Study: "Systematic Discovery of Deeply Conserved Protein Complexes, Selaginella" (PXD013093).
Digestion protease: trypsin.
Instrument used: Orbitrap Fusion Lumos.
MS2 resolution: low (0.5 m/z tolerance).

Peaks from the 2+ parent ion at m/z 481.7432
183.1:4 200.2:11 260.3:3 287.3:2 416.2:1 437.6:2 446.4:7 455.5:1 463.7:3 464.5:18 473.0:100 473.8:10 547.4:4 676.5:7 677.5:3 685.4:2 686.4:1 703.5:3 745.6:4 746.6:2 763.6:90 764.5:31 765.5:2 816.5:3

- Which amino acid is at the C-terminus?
  Lysine [K].

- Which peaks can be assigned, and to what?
  y2 +IK = 260.3, y4 +GE = 446.4, y5 +T = 547.4, y6 +E = 676.5, y7 +S = 763.6, b2 +AQ = 200.2, b3 +S = 287.3, b4 +E = 416.2, b7 +TGE = 703.5, b8 +I = 816.5, y7-H2O = 745.6, b2-NH3 = 183.1, b7-H2O = 685.4, precursor-H2O^2+ = 473.0, y6 isotope = 677.5, y7-H2O isotope = 746.6, y7 isotope = 764.5

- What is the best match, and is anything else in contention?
  AQSETGEIK - 99%

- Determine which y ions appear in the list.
  y2, y4, y5, y6 and y7.

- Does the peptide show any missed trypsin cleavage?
  No missed cleavages.